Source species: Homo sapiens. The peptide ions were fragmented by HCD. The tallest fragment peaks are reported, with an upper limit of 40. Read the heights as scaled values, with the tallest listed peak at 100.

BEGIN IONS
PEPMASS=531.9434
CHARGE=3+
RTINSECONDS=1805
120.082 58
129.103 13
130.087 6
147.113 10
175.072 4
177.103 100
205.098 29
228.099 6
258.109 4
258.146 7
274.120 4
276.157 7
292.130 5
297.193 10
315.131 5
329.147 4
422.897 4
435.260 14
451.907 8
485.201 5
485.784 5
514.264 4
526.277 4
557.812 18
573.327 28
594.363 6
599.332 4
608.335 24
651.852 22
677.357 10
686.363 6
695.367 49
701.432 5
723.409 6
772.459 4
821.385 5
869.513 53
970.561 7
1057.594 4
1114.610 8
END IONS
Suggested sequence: GFSSTGSTPAKPTVEK (confidence 0.99)
Mods: none
Bond coverage: 11 of 15
From protein: m7GpppN-mRNA hydrolase (DCP2, Q8IU60)
Location: 252-267
Protein's organism: Homo sapiens
Assigned peaks:
m/z 147.113: y1
m/z 276.157: y2
m/z 573.327: y5
m/z 772.459: y7
m/z 869.513: y8
m/z 435.260: y8++
m/z 970.561: y9
m/z 485.784: y9++
m/z 1057.594: y10
m/z 1114.610: y11
m/z 557.812: y11++
m/z 608.335: y12++
m/z 651.852: y13++
m/z 695.367: y14++
m/z 205.098: b2
m/z 292.130: b3
m/z 129.103: y1-H2O
m/z 130.087: y1-NH3
m/z 258.146: y2-H2O
m/z 599.332: y12-H2O++
m/z 686.363: y14-H2O++
m/z 274.120: b3-H2O
m/z 177.103: a2
m/z 175.072: internal SS
m/z 297.193: internal PAK
m/z 594.363: internal PAKPTV
m/z 120.082: immonium F